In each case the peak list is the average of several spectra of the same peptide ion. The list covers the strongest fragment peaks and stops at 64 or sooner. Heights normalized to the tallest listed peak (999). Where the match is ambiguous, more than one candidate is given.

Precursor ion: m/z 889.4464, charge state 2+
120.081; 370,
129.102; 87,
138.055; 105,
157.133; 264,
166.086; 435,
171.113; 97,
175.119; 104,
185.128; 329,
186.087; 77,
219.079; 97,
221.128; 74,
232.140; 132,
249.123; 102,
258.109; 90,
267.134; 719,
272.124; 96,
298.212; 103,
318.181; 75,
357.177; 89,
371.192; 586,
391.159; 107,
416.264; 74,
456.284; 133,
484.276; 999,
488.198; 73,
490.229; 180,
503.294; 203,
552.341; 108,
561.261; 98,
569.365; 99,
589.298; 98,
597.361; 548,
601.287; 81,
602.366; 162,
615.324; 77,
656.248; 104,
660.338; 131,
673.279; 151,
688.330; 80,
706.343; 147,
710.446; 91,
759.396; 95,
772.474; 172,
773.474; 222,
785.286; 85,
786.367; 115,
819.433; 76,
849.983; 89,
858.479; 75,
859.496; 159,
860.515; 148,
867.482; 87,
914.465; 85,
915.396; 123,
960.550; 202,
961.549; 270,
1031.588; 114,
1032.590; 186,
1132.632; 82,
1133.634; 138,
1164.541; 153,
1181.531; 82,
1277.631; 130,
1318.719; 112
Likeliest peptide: AIIDAILN[+0.9840]GSLDNAETF
Probability: 75%
Not ruled out: AIIDAILNGSLDN[+0.9840]AETF - 15%
Taxon: Escherichia coli
Explained peaks, assuming the first:
  120.08 Imm-F
  157.13 a2
  166.09 y1
  185.13 b2
  186.09 internal-NA
  249.12 y2-H2O
  267.13 y2
  298.21 b3
  456.28 a5
  484.28 b5
  569.37 a6
  597.36 b6
  710.45 b7
  1181.53 y11

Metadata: Organism of origin: Escherichia coli. Fragmentation was done with HCD.